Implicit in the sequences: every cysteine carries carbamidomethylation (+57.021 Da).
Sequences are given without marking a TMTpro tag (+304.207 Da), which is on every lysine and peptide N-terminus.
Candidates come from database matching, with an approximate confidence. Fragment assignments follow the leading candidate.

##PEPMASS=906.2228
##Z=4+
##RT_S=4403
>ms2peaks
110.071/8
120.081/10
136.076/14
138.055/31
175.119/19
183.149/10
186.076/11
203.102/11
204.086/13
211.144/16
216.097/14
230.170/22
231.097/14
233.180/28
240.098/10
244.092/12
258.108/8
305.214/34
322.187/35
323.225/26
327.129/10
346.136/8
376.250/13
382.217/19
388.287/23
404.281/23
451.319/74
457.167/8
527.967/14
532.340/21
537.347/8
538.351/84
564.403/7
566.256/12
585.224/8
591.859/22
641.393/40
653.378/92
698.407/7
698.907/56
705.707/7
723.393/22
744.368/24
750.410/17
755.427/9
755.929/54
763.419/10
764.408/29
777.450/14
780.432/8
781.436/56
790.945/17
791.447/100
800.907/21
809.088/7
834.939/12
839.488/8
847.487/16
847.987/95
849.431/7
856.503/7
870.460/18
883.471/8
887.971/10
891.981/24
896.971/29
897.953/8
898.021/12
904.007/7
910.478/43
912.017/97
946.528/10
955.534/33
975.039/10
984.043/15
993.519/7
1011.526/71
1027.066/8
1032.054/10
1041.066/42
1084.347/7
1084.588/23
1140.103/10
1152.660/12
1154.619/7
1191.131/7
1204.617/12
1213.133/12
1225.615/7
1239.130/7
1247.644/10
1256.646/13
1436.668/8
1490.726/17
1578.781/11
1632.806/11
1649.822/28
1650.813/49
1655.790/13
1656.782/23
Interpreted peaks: y1 at 451.32, y2 at 538.35, y3 at 653.38, y4 at 781.44, y5 at 910.48, y6 at 1011.53, y12 at 1655.79, b1 at 404.28, b2 at 532.34, b3 at 750.41, b4(2+) at 591.86, b5(2+) at 641.39, b6(2+) at 698.91, b7(2+) at 755.93, b8(2+) at 791.45, b9(2+) at 847.99, b10(2+) at 912.02, b11(2+) at 955.53, b12(2+) at 984.04, b13(2+) at 1041.07, b14(2+) at 1084.59, b16(2+) at 1213.13, b17(2+) at 1256.65, y4-H2O at 763.42, y4-NH3 at 764.41, y4-H2O(2+) at 382.22, y6-H2O at 993.52, b11-H2O(2+) at 946.53, b12-H2O(2+) at 975.04, b13-H2O(2+) at 1032.05, b15-NH3(2+) at 1140.10, b16-NH3(2+) at 1204.62, b17-H2O(2+) at 1247.64, TE-CO internal at 203.10, QS internal at 216.10, TE internal at 231.10, QE-H2O internal at 240.10, QD internal at 244.09, QE internal at 258.11, SGNS internal at 346.14, tag ion at 305.21, y12+i at 1656.78
Potential peptides:
#1 VQW[Dioxidation]KVDNALQSGNSQESVTEQDSK [probable]
Modifications: dioxidation on W3
Formula: C135[13C]21H252N36[15N]6O55
Calculated mass: 3620.8740 Da
Error: -3.3 ppm
Cleavages seen: 22 of 23
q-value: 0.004
Neutral mass: 3620.862 Da
Residues the ladder does not order: Q15-E16

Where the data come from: Origin (species): Homo sapiens. The proteins were cleaved with trypsin. Run on Orbitrap Exploris 480, fragmented with HCD.